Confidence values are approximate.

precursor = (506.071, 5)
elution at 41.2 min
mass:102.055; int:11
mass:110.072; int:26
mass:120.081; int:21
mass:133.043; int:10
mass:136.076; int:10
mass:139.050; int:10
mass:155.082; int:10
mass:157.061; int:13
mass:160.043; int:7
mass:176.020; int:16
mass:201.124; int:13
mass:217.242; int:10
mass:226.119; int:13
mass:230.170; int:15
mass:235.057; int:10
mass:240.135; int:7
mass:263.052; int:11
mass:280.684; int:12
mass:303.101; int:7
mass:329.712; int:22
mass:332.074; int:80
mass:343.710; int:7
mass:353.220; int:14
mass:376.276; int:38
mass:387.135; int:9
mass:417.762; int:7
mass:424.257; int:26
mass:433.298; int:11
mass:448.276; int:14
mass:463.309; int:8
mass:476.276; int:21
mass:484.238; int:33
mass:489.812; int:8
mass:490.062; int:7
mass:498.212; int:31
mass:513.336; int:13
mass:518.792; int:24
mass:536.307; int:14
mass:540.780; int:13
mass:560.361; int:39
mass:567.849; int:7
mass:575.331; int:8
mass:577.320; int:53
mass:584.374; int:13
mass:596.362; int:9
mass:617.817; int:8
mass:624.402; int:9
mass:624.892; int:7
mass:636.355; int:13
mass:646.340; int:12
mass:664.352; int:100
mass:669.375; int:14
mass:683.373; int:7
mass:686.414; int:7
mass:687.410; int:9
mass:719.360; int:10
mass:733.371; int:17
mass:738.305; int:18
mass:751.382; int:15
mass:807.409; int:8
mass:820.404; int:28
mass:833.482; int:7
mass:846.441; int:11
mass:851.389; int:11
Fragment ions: [(102.055, "imm. E"), (110.072, "imm. H"), (230.170, "intact tag"), (376.276, "y1"), (417.762, "y5++"), (513.336, "y2"), (518.792, "y7++"), (575.331, "y8++"), (584.374, "y3"), (669.375, "y10++"), (738.305, "b7"), (851.389, "b8")]
Putative peptide: AADHVEDLPGALSTLSDLHAHK[+229.1629] (prob. 90%)
Chemical formula: C107[13C]4H177N30[15N]O36
Calculated mass: 2525.3077 Da
Backbone bonds with an ion: 9 of 21
Measured neutral mass: 2525.319 Da
Order taken from the database: A1-D7, P9-L12, S13-T14, S16-D17, L18-H19

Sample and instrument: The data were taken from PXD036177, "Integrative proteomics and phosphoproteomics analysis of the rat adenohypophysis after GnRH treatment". The biological material was derived from Rattus norvegicus. Sample conditions: material: adenohypophysis; multiplexed conditions: negative control and GnRH (gonadorelin) treated. Digestion was done with trypsin. Instrument used: Q Exactive HF. Fragmentation used: HCD.